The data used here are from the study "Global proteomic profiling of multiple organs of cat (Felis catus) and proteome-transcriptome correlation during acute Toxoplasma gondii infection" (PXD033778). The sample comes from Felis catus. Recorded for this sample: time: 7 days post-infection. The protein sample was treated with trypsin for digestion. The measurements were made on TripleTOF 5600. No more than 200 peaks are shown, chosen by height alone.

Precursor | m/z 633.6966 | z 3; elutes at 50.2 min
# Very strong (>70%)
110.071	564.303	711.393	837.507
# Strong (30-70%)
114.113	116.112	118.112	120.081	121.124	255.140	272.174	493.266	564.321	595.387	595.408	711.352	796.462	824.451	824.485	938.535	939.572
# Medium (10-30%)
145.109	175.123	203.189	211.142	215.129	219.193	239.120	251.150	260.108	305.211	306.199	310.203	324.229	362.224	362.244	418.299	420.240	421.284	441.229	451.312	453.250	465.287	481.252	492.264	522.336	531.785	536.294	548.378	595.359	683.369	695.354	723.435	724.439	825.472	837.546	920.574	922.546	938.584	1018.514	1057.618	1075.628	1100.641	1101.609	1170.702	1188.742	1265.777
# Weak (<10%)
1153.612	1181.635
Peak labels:
immonium H 110.071
reporter ion 114.113
reporter ion 116.112
reporter ion 118.112
int(PL) 211.142
int(LH) 251.150
y2-17 255.140
y2 272.174
intact tag 305.211
int(TLEP) 441.229
a2 465.287
b2 493.266
b7(2+) 531.785
b3 564.303
y5 595.387
b4 711.393
y6 724.439
a5 796.462
b5 824.451
y7 837.507
y8-18 920.574
y8 938.584
y9-18 1057.618
y9 1075.628
y10-18 1170.702
Likeliest peptide: [iTRAQ8plex]-GMAFLHTLEPLIPR
Posterior probability: 0.99
Next best: none
Elemental formula: C81[13C]7H143N22[15N]O21S | Error: -3.9 ppm | Matched intensity: 50% | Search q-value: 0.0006 | From protein: Scaffold protein ILK (ILK, A0ABI7Z7G9) | Location: 272-285 | Observed mass: 1898.068 Da | Residues the ladder does not order: G1-M2, P10-I12, P13-R14